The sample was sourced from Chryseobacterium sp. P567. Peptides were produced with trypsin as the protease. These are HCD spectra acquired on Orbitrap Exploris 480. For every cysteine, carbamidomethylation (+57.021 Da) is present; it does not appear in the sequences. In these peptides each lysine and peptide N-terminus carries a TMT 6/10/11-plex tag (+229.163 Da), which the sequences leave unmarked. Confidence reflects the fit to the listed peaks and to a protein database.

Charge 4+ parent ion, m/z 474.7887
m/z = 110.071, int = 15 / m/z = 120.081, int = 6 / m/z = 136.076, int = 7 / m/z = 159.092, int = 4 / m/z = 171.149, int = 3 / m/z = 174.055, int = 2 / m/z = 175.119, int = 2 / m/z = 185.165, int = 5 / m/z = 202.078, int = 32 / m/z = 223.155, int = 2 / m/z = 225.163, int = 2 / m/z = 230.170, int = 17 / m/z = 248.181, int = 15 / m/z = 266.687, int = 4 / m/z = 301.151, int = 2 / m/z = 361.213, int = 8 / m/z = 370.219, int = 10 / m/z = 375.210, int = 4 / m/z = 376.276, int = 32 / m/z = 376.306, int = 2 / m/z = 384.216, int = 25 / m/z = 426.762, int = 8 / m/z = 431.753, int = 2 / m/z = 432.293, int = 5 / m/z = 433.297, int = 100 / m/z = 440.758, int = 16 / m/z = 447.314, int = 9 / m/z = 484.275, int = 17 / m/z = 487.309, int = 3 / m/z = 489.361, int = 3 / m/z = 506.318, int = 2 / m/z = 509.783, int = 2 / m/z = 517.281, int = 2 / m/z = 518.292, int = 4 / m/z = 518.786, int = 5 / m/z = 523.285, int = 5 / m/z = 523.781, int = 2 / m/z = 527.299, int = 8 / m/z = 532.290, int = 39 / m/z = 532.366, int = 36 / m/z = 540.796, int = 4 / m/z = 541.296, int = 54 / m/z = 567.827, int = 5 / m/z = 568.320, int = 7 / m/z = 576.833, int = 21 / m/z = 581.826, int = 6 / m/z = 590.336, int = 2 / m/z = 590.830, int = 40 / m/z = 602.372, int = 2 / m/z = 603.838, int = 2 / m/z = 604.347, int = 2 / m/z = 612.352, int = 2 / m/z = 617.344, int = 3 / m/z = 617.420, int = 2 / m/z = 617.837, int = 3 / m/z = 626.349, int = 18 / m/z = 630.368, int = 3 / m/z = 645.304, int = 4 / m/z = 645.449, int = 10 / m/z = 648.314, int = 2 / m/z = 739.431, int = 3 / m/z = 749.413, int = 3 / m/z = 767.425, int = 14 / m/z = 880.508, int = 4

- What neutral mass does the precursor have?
  First m/z − 1.00728, then × 4: 1895.126 Da.

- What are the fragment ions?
  433.297: y2 | 541.296: b8^2 | 590.830: b9^2 | 532.290: b8-18^2 | 532.366: y3 | 376.276: y1 | 384.216: b5^2 | 626.349: b10^2 | 230.170: whole tag | 484.275: b7^2 | 440.758: b6^2 | 110.071: imm H | 767.425: b5 | 645.449: y4 | 581.826: b9-18^2 | 375.210: b5-18^2 | 880.508: b6 | 266.687: y3^2 | 749.413: b5-18 | 617.344: b10-18^2 | 739.431: a5 | 630.368: b4 | 617.837: b10-17^2 | 431.753: b6-18^2 | 301.151: internal-SNV | 602.372: a4 | 517.281: b3 | 612.352: b4-18

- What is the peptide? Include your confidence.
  {"EASIHISNVALVGK": 0.99}

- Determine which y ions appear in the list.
  y1, y2, y3 and y4.